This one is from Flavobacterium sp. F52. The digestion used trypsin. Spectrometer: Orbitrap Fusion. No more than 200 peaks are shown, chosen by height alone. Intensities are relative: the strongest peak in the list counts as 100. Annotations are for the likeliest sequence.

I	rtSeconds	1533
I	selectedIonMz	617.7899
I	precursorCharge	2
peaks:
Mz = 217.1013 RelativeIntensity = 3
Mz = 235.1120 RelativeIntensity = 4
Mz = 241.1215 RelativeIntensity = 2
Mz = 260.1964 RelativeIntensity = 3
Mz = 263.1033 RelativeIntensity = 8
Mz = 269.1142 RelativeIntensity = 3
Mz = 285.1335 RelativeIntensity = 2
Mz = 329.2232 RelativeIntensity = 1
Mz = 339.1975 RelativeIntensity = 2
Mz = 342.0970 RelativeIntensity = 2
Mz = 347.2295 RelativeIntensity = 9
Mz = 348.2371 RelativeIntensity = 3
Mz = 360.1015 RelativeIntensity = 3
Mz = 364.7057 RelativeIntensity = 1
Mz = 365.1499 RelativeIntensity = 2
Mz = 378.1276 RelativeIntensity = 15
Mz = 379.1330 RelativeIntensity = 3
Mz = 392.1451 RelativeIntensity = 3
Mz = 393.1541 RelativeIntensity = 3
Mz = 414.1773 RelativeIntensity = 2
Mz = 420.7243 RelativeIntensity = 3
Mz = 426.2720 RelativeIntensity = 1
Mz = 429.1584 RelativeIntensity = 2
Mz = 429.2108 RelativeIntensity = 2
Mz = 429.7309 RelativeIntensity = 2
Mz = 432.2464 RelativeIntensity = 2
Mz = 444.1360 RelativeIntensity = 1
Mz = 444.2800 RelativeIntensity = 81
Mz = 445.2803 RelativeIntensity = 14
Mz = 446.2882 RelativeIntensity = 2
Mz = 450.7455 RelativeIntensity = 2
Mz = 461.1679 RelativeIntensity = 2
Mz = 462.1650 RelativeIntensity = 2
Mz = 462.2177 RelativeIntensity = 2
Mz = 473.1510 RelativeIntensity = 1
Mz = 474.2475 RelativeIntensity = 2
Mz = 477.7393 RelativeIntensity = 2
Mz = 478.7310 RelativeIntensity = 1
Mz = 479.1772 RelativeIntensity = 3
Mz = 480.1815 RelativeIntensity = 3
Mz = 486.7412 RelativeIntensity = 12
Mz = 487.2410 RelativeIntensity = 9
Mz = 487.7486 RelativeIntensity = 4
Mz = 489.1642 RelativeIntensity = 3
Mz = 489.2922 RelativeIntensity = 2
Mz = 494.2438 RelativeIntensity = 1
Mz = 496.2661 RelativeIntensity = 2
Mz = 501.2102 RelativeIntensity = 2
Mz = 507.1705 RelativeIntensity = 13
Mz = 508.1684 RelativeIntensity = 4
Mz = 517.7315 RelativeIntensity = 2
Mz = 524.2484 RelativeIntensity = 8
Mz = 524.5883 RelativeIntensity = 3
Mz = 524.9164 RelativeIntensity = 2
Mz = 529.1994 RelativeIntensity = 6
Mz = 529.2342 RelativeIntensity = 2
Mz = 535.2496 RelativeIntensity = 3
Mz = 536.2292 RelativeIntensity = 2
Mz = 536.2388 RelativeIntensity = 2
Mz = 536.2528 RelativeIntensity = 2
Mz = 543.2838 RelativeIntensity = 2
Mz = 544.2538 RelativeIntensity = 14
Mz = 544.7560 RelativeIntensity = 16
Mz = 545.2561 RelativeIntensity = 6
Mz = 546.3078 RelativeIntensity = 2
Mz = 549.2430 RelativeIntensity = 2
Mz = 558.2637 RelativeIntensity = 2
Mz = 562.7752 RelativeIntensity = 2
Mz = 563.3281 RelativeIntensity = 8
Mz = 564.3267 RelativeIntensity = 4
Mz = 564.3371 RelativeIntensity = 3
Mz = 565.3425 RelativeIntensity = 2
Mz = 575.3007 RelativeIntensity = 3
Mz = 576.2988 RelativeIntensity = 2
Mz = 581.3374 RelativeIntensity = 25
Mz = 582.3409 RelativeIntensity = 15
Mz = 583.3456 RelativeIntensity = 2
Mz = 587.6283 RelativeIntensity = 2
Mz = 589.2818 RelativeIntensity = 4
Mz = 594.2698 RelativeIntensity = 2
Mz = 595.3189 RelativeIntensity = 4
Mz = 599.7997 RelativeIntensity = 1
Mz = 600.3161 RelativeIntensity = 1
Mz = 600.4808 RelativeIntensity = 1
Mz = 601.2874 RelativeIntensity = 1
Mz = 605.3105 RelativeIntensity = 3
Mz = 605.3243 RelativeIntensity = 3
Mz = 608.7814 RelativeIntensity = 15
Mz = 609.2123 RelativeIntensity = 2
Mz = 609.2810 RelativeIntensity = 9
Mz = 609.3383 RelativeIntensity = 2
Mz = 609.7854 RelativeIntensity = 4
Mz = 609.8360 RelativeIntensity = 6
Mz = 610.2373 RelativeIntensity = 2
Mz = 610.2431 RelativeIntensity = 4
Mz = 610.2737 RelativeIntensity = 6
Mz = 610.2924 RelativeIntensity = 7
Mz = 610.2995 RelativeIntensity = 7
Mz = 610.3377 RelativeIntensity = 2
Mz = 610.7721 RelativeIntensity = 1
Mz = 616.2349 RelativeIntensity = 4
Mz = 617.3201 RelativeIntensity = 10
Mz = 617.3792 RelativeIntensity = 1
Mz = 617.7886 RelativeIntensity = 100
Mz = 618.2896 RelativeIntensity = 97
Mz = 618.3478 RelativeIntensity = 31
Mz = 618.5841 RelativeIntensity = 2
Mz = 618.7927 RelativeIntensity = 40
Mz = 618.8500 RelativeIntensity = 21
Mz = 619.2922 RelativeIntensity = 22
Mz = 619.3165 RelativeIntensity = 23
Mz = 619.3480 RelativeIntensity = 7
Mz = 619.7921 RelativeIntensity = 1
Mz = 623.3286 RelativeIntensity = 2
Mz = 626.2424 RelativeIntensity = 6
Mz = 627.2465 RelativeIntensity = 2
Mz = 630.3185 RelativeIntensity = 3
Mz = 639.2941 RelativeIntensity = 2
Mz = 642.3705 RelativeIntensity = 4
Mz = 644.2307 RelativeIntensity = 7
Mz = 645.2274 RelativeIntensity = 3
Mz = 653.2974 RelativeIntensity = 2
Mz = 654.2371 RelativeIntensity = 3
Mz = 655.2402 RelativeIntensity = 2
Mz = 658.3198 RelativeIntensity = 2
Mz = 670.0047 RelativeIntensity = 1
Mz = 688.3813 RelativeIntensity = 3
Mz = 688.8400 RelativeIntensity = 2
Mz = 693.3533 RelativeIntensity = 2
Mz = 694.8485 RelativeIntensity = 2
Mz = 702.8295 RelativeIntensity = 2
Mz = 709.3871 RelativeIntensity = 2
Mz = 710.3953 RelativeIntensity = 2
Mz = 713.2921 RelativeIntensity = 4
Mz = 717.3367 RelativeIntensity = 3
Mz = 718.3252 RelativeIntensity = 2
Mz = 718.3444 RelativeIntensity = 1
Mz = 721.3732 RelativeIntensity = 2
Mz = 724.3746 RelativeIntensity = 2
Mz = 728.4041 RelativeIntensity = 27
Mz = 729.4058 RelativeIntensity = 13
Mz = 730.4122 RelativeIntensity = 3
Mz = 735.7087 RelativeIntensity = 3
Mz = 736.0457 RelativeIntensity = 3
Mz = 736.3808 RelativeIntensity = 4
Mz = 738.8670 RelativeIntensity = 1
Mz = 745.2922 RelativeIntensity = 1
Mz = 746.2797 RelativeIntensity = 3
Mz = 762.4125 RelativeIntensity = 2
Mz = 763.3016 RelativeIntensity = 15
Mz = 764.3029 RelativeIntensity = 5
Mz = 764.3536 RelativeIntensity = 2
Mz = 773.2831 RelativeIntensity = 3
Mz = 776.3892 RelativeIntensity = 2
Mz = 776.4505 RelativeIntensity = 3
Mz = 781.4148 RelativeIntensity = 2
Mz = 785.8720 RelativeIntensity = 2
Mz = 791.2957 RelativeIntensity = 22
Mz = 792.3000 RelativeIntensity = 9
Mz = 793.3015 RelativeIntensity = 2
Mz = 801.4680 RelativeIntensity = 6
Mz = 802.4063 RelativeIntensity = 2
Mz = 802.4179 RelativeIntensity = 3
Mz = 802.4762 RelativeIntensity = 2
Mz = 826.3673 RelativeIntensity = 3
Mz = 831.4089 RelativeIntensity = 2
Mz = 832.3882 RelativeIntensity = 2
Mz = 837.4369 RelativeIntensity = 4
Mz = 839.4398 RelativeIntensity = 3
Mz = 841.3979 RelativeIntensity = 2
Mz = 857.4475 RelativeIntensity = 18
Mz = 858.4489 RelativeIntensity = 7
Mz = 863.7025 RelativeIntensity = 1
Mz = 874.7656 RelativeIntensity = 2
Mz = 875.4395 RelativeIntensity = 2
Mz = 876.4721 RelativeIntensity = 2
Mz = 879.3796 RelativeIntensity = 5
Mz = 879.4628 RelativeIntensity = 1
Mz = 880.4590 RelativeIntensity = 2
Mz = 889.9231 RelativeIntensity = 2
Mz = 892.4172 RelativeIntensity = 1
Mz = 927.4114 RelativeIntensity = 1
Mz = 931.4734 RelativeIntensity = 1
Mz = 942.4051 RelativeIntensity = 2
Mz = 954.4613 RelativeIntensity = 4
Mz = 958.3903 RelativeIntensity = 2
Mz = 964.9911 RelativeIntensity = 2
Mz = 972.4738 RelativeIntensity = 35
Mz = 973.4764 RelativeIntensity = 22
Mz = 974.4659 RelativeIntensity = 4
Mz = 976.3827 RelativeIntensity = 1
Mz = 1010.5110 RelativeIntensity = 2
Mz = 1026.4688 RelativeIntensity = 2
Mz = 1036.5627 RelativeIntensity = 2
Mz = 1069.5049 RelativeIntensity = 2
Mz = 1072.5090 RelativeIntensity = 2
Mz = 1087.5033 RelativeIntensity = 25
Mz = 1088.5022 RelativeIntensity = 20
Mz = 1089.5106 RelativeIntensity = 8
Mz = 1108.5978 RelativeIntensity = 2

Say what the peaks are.
260.1964 is y2, 263.1033 is b2, 285.1335 is int. FH, 347.2295 is y3, 360.1015 is int. DDE, 364.7057 is y6^2, 378.1276 is b3, 379.1330 is b3 iso1, 392.1451 is int. DEF, 414.1773 is int. EFH, 426.2720 is y4-H2O, 444.2800 is y4, 445.2803 is y4 iso1, 477.7393 is y8-H2O^2, 479.1772 is a4, 486.7412 is y8^2, 487.2410 is y8^2 iso1, 489.1642 is b4-H2O, 507.1705 is b4, 529.1994 is int. DEFH, 535.2496 is y9-H2O^2, 544.2538 is y9^2, 544.7560 is y9^2 iso1, 545.2561 is y9^2 iso2, 563.3281 is y5-H2O, 564.3267 is y5-H2O iso1, 581.3374 is y5, 582.3409 is y5 iso1, 583.3456 is y5 iso2, 608.7814 is precursor-H2O^2, 609.2810 is precursor-H2O^2 iso1, 609.7854 is precursor-H2O^2 iso2, 617.7886 is precursor^2, 618.2896 is precursor^2 iso1, 618.7927 is precursor^2 iso2, 619.2922 is precursor^2 iso3, 626.2424 is a5, 627.2465 is a5 iso1, 654.2371 is b5, 655.2402 is b5 iso1, 728.4041 is y6, 729.4058 is y6 iso1, 730.4122 is y6 iso2, 763.3016 is a6, 764.3029 is a6 iso1, 773.2831 is b6-H2O, 791.2957 is b6, 792.3000 is b6 iso1, 793.3015 is b6 iso2, 839.4398 is y7-H2O, 857.4475 is y7, 858.4489 is y7 iso1, 954.4613 is y8-H2O, 972.4738 is y8, 973.4764 is y8 iso1, 1087.5033 is y9, 1088.5022 is y9 iso1, 1089.5106 is y9 iso2

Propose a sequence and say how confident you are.
1. FDDEFHPSLK (prob. 0.99)

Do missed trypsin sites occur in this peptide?
Missed sites: 0.